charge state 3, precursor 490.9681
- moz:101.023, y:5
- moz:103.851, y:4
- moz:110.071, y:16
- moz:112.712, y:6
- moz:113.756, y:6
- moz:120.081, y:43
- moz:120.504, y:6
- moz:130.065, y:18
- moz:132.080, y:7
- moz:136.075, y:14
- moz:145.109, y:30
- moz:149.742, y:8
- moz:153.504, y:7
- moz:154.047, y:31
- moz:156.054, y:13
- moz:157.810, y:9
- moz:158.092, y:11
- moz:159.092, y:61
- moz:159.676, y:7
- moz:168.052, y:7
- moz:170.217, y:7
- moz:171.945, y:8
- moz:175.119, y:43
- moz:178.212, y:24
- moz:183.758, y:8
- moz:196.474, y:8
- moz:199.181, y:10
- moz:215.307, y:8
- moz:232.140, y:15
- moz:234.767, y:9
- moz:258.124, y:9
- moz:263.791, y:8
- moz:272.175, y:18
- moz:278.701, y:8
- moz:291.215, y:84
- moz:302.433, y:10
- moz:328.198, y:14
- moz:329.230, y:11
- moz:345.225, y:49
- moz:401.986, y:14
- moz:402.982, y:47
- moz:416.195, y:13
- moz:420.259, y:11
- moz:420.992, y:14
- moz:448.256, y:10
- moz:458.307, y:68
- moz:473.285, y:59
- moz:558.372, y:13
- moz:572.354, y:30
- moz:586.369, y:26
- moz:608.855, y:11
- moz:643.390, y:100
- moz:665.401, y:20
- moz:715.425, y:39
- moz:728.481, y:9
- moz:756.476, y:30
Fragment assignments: 175.12 = y1 +R; 232.14 = y2 +G; 345.23 = y3 +I; 458.31 = y4 +I; 715.43 = y6 +AW; 329.23 = b2 +(itraq4)-IA; 473.29 = b4 +SG; 586.37 = b5 +L; 643.39 = b6 +G; 756.48 = b7 +L; 158.09 = y1-NH3; 328.20 = y3-NH3; 558.37 = a5; 728.48 = a7; 258.12 = int(AW); 159.09 = W immonium; 145.11 = cleaved tag
Peptide: (itraq4)-IASGLGLAWIIGR, probability 0.99
PTMs: an iTRAQ 4-plex tag on the N-terminus | Error: -1.1 ppm | Bonds covered: 9 of 12 | Organism: Mus musculus

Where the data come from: This sample is of Mus musculus origin. Sample details: material: sperm; itraq mix: Cmtm4 knockout and wild type. Protease used: trypsin. Which instrument? Q Exactive.